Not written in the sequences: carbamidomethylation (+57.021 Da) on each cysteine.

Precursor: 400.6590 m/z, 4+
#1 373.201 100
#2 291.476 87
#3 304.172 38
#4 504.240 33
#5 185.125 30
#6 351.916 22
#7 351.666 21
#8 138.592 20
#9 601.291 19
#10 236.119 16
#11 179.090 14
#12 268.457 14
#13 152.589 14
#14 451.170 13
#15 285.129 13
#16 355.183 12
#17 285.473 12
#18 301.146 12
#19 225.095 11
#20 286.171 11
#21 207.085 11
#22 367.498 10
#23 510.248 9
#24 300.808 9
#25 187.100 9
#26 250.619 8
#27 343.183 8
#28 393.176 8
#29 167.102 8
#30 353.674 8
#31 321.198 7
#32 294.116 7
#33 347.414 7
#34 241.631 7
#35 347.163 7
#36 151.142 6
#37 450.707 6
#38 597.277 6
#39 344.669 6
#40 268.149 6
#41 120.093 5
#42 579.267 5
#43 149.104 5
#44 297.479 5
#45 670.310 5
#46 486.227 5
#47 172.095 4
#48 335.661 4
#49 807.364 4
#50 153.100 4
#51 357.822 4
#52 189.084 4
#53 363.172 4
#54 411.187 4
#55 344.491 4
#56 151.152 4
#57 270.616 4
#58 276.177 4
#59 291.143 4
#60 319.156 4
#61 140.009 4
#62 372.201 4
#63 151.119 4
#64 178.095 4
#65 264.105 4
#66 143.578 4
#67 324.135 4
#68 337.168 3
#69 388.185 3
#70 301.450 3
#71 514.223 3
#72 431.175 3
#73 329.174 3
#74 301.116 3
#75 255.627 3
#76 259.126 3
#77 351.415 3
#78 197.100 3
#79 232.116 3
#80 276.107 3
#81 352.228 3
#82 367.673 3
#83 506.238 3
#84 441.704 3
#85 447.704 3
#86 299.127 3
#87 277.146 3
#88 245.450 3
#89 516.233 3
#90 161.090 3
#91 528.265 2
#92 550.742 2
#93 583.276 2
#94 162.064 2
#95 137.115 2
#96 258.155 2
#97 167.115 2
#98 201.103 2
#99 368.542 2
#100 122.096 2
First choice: R(+10.01)HS(+79.97)HSHS(+79.97)PMSTR(+10.01)
Confidence: fair, 75%
Other candidates: R(+10.01)HSHS(+79.97)HS(+79.97)PMSTR(+10.01), speculative, 20%
These differ only in where the modification sits.
Assigned peaks, taking the likeliest candidate: 152.589 -> b2++, 167.115 -> y1-H2O, 185.125 -> y1, 255.627 -> b4-H3PO4++, 276.177 -> a2, 286.171 -> y2, 301.146 -> y5++, 304.172 -> b2, 335.661 -> y6-H3PO4++, 367.673 -> b6-H3PO4++, 373.201 -> y3, 447.704 -> y8-H3PO4++, 451.170 -> b7-H3PO4++, 486.227 -> y4-H2O, 504.240 -> y4, 510.248 -> b4-H3PO4, 516.233 -> y9-H3PO4++, 583.276 -> y5-H2O, 597.277 -> b5-H3PO4, 601.291 -> y5, 670.310 -> y6-H3PO4, 807.364 -> y7-H3PO4

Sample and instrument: The sample originates from Homo sapiens. Mass spectrometer: Orbitrap Fusion.